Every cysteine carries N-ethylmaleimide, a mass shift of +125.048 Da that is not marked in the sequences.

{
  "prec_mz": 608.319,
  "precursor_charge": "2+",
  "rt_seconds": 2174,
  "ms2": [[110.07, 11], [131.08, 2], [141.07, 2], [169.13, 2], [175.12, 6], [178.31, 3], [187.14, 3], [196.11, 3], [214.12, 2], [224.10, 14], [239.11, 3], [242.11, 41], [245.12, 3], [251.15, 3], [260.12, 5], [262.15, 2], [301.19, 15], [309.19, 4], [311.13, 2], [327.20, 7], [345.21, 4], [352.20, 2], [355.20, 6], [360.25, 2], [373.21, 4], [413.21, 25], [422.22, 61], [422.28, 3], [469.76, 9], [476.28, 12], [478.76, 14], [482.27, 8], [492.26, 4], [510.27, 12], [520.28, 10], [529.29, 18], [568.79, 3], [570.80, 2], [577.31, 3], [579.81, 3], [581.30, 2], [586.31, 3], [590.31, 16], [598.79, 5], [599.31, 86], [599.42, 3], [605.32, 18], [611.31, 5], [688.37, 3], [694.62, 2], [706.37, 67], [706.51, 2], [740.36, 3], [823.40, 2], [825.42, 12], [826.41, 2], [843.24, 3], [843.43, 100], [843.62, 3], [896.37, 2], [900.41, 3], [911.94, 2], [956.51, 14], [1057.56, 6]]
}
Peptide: GTTIHTETISR (99%)
Chemical formula: C50H86N16O19; Bonds covered: 9 of 10; Precursor neutral mass: 1214.623 Da
Ions assigned:
843.43,y7
599.31,prec-18^2+
706.37,y6
422.22,y7^2+
242.11,b3-18
413.21,y7-18^2+
529.29,y9^2+
605.32,y5
478.76,y8^2+
956.51,y8
476.28,y4
510.27,b5
825.42,y7-18
110.07,immonium H
520.28,y9-18^2+
469.76,y8-18^2+
482.27,a5
355.20,b4-18
1057.56,y9
175.12,y1
611.31,b6
260.12,b3
345.21,a4
373.21,b4
492.26,b5-18
579.81,y10^2+
251.15,int(IH)
740.36,b7
245.12,y2-17
239.11,int(HT)
826.41,y7-17
262.15,y2
352.20,int(TIH)
570.80,y10-18^2+
131.08,a2
823.40,b8-18
141.07,b2-18

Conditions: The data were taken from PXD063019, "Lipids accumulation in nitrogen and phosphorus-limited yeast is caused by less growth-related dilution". Organisms in this study: Yarrowia lipolytica and Rhodotorula toruloides. Sample details: strain: IFO0880; material: cells; method: label-free data-dependent acquisition, Orbitrap Fusion Lumos. Enzymatic digestion was performed using trypsin. Peptide fragmentation: HCD.